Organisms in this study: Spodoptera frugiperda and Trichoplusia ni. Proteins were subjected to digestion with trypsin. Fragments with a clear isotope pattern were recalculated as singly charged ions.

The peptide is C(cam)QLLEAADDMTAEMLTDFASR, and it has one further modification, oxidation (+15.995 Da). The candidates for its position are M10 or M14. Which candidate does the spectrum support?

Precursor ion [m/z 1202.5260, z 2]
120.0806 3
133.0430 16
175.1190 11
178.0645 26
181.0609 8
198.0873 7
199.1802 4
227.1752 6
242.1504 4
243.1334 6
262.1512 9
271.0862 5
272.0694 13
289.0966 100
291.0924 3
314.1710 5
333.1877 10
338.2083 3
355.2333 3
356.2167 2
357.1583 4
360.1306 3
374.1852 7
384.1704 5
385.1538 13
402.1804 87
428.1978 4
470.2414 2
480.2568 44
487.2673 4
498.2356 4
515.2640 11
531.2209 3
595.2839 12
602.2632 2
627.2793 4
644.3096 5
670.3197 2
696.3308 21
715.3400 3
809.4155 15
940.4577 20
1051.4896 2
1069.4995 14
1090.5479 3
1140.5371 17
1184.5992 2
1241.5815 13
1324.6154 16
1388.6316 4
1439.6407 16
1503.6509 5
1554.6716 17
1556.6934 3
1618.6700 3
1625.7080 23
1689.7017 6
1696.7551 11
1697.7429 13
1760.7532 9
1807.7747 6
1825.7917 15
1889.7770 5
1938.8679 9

Site = M10; peptide = C(cam)QLLEAADDM(ox)TAEMLTDFASR. Placement on M10 fits y8 at 940.4577, y9 at 1069.4995 and y10 at 1140.5371; placement on M14 does not.

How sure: almost certain
Fragment annotation:
| m/z | ion |
|---|---|
| 120.08 | imm. F |
| 133.04 | a1 |
| 175.12 | y1 |
| 199.18 | internal LL-CO |
| 227.18 | internal LL |
| 242.15 | internal QL |
| 243.13 | internal LE |
| 262.15 | y2 |
| 271.09 | b2-H2O |
| 272.07 | b2-NH3 |
| 289.10 | b2 |
| 314.17 | internal LEA |
| 333.19 | y3 |
| 338.21 | internal LLE-H2O |
| 355.23 | internal QLL |
| 356.22 | internal LLE |
| 374.19 | a3 |
| 384.17 | b3-H2O |
| 385.15 | b3-NH3 |
| 402.18 | b3 |
| 480.26 | y4 |
| 487.27 | a4 |
| 498.24 | b4-NH3 |
| 515.26 | b4 |
| 595.28 | y5 |
| 627.28 | b5-NH3 |
| 644.31 | b5 |
| 696.33 | y6 |
| 715.34 | b6 |
| 809.42 | y7 |
| 940.46 | y8 |
| 1051.49 | y9-H2O |
| 1069.50 | y9 |
| 1140.54 | y10 |
| 1241.58 | y11 |
| 1324.62 | y12-CH4SO |
| 1388.63 | y12 |
| 1439.64 | y13-CH4SO |
| 1503.65 | y13 |
| 1554.67 | y14-CH4SO |
| 1618.67 | y14 |
| 1625.71 | y15-CH4SO |
| 1689.70 | y15 |
| 1696.76 | y16-CH4SO |
| 1760.75 | y16 |
| 1825.79 | y17-CH4SO |
| 1889.78 | y17 |
| 1938.87 | y18-CH4SO |